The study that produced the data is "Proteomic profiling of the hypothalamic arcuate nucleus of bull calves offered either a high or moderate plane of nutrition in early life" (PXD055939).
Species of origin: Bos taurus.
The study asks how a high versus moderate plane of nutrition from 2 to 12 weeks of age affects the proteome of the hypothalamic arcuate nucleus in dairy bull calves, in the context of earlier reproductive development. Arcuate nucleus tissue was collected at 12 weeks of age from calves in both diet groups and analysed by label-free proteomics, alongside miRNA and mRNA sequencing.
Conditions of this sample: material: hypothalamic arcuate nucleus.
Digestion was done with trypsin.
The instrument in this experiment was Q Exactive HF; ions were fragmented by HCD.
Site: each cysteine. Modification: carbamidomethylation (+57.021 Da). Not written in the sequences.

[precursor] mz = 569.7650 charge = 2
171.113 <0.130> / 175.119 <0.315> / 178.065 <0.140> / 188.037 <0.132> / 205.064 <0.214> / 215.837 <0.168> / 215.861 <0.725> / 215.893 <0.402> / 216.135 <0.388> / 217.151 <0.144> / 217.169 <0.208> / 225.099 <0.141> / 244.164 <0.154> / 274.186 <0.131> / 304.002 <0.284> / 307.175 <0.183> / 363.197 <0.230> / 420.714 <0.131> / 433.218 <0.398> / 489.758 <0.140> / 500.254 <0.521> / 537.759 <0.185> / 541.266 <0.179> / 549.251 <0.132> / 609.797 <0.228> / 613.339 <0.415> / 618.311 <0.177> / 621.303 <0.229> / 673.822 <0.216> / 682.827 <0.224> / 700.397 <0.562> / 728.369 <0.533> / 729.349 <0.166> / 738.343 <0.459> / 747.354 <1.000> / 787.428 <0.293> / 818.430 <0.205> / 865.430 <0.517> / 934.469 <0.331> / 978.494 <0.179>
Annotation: y1 +R 175.119 | y2 +V 274.186 | y6 700.397 | y7 +S 787.428 | y8 +M[Oxidation] 934.469 | b2 +GM[Oxidation] 205.064
Peptide: GM[Oxidation]M[Oxidation]SPVTEVR
How sure: high, 99%
Monoisotopic mass: 1137.5158 Da
Matched intensity: 16%
Protein match: Proteasome adapter and scaffold protein ECM29 (ECPAS, A0A3Q1MHX1)
Residues: 1277-1286
Measured neutral mass: 1137.515 Da
Residues whose order the peaks leave open: G1-M2, P5-E8